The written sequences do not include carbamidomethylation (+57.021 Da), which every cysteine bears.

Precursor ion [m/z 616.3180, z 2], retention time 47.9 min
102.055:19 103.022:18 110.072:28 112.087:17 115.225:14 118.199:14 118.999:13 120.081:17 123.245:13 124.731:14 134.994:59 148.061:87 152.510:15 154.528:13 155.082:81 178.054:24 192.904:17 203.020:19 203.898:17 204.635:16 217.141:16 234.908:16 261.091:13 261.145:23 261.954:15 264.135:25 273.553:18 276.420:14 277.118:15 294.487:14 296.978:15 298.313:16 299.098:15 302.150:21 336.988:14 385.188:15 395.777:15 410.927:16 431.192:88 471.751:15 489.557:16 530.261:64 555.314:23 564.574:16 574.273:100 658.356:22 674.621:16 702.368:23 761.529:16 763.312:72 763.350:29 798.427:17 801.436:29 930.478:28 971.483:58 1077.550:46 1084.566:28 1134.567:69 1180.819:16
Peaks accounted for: y5 at 574.273, b4 at 431.192, y1 at 148.061, b2 at 155.082, y10 at 1134.567, b5 at 530.261, b9 at 971.483, y9 at 1077.550, y7 at 801.436, b10 at 1084.566, y8 at 930.478, y6 at 702.368, y2 at 261.145, b6 at 658.356, b3 at 302.150, immonium E at 102.055, immonium F at 120.081, int. FE at 277.118
Best match: PGFEVKPSELE 0.99
Elemental formula: C56H86N12O19; Calculated monoisotopic mass: 1230.6132 Da; Precursor mass error: +6.7 ppm; Bond coverage: 8 of 10; Protein match: Atrophin-1 (ATN1, P54259); Protein positions: 948-958; Protein's organism: Homo sapiens; Observed mass: 1230.621 Da; Order taken from the database: P7-E9

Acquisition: The sample was sourced from Homo sapiens. The study maps SUMOylation sites across the human proteome with a K0-SUMO enrichment strategy and examines co-modification with phosphorylation. U2OS cells were analysed in four replicates under control conditions and, as indicated by the CI label, after inhibition of cyclin-dependent kinases. Each sample was measured unfractionated and as seven fractions. The sample: strain: U2OS; material: cells; extract: SUMO-modified peptides enriched; method: Q Exactive HF, fractionated; fraction: fraction 1. Frag. method: HCD.